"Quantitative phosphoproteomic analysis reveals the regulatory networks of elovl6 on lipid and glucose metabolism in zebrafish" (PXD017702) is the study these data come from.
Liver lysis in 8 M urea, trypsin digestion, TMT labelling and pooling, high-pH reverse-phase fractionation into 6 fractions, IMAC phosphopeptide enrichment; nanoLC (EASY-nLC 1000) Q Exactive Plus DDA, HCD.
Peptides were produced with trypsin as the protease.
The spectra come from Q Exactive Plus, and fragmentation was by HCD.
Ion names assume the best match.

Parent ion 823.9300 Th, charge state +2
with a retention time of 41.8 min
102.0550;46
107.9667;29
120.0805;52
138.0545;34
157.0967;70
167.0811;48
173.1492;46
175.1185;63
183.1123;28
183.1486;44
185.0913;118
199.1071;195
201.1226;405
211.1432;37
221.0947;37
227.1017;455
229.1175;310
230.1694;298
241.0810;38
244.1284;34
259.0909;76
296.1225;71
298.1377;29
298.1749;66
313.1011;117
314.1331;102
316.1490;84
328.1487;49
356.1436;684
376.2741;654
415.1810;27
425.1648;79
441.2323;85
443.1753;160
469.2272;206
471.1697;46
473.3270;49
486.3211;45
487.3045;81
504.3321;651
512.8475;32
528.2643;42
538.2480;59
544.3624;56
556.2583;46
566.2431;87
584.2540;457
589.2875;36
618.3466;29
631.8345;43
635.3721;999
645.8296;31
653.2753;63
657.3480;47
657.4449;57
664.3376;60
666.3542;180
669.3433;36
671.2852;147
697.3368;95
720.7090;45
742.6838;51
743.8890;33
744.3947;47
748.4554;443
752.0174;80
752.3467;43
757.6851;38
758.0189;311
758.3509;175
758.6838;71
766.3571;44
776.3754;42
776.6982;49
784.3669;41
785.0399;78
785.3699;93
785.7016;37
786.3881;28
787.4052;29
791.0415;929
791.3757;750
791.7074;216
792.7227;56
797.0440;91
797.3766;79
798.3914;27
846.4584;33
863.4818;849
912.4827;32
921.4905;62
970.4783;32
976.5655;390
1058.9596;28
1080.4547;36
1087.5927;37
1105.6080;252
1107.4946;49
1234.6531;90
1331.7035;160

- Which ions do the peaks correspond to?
  102.0550,imm E
157.0967,internal SP-CO
167.0811,internal SP-H2O
185.0913,internal SP
199.1071,internal PE-CO
201.1226,a2
227.1017,internal PE
229.1175,b2
230.1694,cleaved tag
241.0810,internal EE-H2O
259.0909,internal EE
296.1225,internal SPE-H2O
298.1377,b3-H2O
298.1749,internal LSP
314.1331,internal SPE
316.1490,b3
356.1436,internal PEE
376.2741,y1
443.1753,internal SPEE
469.2272,internal PEEI
486.3211,y2-H2O
487.3045,y2-NH3
504.3321,y2
584.2540,internal PEEID
618.3466,y3-NH3
635.3721,y3
653.2753,b6-H2O
657.3480,y9-H2O(2+)
666.3542,y9(2+)
671.2852,b6
697.3368,internal PEEIDI
748.4554,y4
766.3571,b7-H2O
784.3669,b7
846.4584,y5-NH3
863.4818,y5
976.5655,y6
1087.5927,y7-H2O
1105.6080,y7
1234.6531,y8
1331.7035,y9

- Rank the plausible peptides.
  1) DLSPEEIDIMQK(+229.16): 99%

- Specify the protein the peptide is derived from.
  Protein scribble homolog (scrib, Q4H4B6), residues 1231 to 1242.

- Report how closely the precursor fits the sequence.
  The calculated m/z is 823.9291, so the error is +1.1 ppm.

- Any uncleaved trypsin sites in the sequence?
  None were missed.